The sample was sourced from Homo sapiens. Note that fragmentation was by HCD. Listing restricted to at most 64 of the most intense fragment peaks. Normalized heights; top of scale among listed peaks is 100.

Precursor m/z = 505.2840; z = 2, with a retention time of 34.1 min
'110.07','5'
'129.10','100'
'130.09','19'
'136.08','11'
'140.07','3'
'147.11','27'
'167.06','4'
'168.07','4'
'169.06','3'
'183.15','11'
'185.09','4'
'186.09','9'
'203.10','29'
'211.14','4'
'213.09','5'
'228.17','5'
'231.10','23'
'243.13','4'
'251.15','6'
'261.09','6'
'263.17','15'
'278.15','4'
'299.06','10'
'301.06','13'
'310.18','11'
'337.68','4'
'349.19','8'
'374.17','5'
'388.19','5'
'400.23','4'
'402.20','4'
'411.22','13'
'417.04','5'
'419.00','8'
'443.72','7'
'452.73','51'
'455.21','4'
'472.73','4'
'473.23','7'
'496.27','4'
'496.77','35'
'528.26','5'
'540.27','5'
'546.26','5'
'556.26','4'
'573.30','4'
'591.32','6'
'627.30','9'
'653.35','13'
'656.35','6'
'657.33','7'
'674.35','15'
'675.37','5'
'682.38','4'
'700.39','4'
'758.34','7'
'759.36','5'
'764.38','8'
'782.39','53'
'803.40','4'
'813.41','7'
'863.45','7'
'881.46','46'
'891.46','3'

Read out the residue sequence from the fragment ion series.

Precursor m/z 505.2840 at 2+ works out to 1008.553 Da neutral mass.

y series | from C-terminus | start H2O + H+ (19.018):
y1 147.11: +128.09 = K
y2 310.18: +163.07 = Y
y3 411.22: +101.04 = T
y4 540.27: +129.05 = E
y5 653.35: +113.08 = L/I
y6 782.39: +129.04 = E
y7 881.46: +99.07 = V
Intact peptide (MH+) less the final y ion: 128.10 = K

The b series goes from the N-terminus, and its starting value is a proton (1.007):
b2 228.17: +227.16 = tentatively K + V, order unknown
b ion 700.39: +472.22 = an open gap
b ion 863.45: +163.06 = Y
Going from the last b ion to the whole peptide (MH+ minus water): 128.10 = K

Assigned peptide KVELETYK, theoretical mass 1008.549 Da. These steps cannot tell L from I.

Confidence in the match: 0.99
Annotated peaks: 147.11 is y1; 310.18 is y2; 411.22 is y3; 540.27 is y4; 653.35 is y5; 782.39 is y6; 881.46 is y7; 228.17 is b2; 700.39 is b6; 863.45 is b7; 129.10 is y1-H2O; 130.09 is y1-NH3; 764.38 is y6-H2O; 211.14 is b2-NH3; 682.38 is b6-H2O; 496.27 is parent-H2O²⁺; 496.77 is parent-NH3²⁺; 473.23 is internal ELET; 136.08 is immonium Y